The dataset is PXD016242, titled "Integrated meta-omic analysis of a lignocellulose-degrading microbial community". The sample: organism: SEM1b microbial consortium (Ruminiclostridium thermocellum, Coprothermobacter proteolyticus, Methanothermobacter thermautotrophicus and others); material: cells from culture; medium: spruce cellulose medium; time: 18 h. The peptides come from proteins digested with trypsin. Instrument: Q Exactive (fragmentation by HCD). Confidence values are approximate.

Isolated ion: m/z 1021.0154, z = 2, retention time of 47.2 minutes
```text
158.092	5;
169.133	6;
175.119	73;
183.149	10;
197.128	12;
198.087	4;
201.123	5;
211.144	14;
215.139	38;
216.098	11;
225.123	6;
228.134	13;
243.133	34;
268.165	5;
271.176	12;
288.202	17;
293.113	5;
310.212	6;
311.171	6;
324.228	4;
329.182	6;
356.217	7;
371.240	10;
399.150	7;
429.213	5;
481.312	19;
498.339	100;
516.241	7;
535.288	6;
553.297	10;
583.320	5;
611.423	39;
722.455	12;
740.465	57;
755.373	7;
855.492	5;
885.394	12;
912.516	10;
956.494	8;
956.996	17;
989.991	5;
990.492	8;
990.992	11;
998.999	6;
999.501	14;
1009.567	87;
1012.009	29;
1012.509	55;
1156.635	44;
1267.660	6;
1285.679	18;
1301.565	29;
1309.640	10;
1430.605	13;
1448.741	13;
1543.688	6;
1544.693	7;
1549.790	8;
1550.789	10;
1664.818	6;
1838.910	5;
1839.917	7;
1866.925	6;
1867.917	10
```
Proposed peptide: not identified